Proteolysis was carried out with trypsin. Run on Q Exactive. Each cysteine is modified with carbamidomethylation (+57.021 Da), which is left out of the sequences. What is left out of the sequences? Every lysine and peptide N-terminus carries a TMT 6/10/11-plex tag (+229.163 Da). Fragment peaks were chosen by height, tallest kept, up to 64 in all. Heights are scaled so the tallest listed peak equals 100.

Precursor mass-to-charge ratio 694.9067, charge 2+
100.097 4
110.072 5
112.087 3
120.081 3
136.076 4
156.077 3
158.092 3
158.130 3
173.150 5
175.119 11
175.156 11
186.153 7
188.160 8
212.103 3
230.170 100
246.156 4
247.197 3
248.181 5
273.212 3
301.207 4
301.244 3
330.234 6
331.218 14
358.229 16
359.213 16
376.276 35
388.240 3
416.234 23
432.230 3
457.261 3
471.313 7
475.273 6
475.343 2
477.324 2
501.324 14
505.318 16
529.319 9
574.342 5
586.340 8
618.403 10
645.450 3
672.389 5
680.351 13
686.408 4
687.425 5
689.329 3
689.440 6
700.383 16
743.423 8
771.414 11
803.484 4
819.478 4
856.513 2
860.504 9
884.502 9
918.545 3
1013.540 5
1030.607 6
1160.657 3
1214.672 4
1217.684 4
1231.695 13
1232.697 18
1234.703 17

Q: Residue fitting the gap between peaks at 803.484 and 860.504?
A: A gap of 57.020 fits glycine (G), residue mass 57.021.

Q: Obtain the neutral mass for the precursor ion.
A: Evaluating 2 × (m/z − 1.00728) gives 1387.799 Da.

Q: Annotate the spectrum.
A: [(376.276, "y1"), (505.318, "y2"), (618.403, "y3"), (689.440, "y4"), (803.484, "y5"), (860.504, "y6"), (1030.607, "y8"), (359.213, "b1"), (416.234, "b2"), (529.319, "b3"), (586.340, "b4"), (700.383, "b5"), (771.414, "b6"), (884.502, "b7"), (1013.540, "b8"), (331.218, "a1"), (388.240, "a2"), (501.324, "a3"), (672.389, "a5"), (743.423, "a6"), (856.513, "a7"), (230.170, "whole tag")]

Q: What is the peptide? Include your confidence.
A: EGIGNALEK
Probability: 0.99

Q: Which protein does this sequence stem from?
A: Core histone macro-H2A.2 isoform X1 (macroh2a2, A0AC58H129), residues 222 to 230.